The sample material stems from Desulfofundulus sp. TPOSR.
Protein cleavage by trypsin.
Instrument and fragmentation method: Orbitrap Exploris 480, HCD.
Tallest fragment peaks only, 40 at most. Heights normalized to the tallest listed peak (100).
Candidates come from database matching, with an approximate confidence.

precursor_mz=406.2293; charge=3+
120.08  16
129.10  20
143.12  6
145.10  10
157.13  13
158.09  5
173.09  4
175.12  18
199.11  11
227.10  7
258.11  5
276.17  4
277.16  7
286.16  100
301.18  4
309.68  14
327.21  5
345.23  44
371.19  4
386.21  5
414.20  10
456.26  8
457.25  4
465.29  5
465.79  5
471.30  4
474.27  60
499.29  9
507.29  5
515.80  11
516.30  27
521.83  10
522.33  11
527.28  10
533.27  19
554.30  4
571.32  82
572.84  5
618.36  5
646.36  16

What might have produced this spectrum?
FKEAGLPEGLR
Posterior probability: 99%

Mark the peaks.
ion	m/z
y1	175.12
y3	345.23
y4	474.27
y5	571.32
y5++	286.16
b2	276.17
b5	533.27
b6	646.36
y1-NH3	158.09
y4-H2O	456.26
y5-NH3	554.30
y5-H2O++	277.16
a6	618.36
int PE-CO	199.11
int PE	227.10
int EAG	258.11
int EAGL	371.19
int KEAG	386.21
F immonium	120.08

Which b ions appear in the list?
b2, b5 and b6.

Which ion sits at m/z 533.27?
The identity of the m/z 533.27 peak is b5: the first 5 residues (FKEAG), charge 1+.

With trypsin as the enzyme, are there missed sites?
1 altogether: after K2.

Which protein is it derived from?
Replicative DNA helicase loader DnaI (SAMN02745219_00958, A0A1M6DKZ2, Desulfofundulus thermosubterraneus), residues 34 to 44.